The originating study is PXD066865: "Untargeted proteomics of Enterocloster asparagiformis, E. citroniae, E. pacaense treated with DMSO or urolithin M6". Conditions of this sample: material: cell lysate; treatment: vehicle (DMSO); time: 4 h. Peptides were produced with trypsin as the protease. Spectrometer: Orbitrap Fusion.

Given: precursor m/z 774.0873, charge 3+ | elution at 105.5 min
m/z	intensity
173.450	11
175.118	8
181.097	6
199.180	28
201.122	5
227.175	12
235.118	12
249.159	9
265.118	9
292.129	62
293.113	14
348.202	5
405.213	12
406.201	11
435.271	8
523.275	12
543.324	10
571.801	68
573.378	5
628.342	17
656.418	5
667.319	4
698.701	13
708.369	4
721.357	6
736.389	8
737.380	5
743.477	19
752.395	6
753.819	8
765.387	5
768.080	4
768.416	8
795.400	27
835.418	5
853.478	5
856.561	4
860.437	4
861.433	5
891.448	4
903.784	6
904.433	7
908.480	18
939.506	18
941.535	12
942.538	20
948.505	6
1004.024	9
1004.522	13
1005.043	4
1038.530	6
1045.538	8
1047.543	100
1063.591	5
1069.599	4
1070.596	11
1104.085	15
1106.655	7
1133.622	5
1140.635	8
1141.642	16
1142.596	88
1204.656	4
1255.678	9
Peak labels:
175.118: y1
743.477: y7
856.561: y8
1106.655: y10
853.478: y15++
939.506: y17++
1004.024: y18++
1047.543: y19++
698.701: y19+++
1104.085: y20++
736.389: y20+++
227.175: b2
1204.656: y11-NH3
1038.530: y19-H2O++
199.180: a2
768.080: parent-H2O+++
768.416: parent-NH3+++
1004.522: y18++ isotope
Call: ILSEGDEARKDSYIGLITLAR (confident)
Monoisotopic mass: 2319.2434 Da; Precursor error: -1.4 ppm; Intensity explained: 32%; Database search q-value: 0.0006; Protein's organism: [Clostridium] asparagiforme; Neutral mass: 2319.240 Da; Residues the ladder does not order: G5-D6, E7-D11, S12-Y13, G15-A20